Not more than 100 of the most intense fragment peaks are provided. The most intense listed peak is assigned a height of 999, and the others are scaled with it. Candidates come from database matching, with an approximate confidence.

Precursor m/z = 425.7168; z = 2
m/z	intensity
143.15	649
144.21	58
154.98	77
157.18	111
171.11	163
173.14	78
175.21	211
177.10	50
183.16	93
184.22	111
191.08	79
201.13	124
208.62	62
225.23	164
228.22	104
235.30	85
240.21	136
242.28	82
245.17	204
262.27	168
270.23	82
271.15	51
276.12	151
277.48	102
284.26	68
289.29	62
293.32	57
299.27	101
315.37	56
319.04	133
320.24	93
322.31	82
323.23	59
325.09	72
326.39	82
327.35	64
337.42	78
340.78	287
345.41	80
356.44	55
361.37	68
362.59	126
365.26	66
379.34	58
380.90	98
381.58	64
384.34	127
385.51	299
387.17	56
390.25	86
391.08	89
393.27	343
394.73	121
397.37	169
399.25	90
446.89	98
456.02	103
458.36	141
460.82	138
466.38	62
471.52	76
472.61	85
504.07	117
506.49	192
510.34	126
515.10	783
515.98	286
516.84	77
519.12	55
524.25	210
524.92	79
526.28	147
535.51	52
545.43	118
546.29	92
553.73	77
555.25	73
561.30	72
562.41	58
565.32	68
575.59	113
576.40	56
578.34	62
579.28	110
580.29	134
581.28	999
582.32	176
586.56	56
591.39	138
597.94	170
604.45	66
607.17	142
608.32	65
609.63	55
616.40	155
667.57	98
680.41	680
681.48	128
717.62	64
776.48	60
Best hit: GIVGMMSR
Match probability: 0.99
Chemical formula: C34H63N11O10S2 | Precursor mass error: -1.2 ppm | Intensity explained: 35% | Bonds covered: 6 of 7 | Protein: Epididymal protein 13 (A0A4X1T4H8) | Position in protein: 40-47 | Organism: Sus scrofa | Precursor neutral mass: 849.419 Da | Order not shown by the fragments: G1-I2
Fragment annotation: 581.28 = y5, 680.41 = y6, 143.15 = a2, 393.27 = y3, 340.78 = y6^2+, 175.21 = y1, 524.25 = y4, 245.17 = y2-17, 582.32 = y5 isotope, 262.27 = y2, 171.11 = b2, 458.36 = b5, 681.48 = y6 isotope, 157.18 = y1-18, 242.28 = a3, 270.23 = b3, 776.48 = y7-17

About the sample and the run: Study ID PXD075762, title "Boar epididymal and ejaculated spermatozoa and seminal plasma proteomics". Sampled organism(s): Sus scrofa domesticus. The sample: strain: Pietrain; material: epididymal spermatozoa; health: mature fertile; fraction: gel band 16; extract: SDS extraction, SDS-PAGE in-gel tryptic digest. The digest was prepared with trypsin. Fragmentation by CID; spectra measured on LTQ Orbitrap Velos. Expect fragment mass errors of up to 0.5 m/z.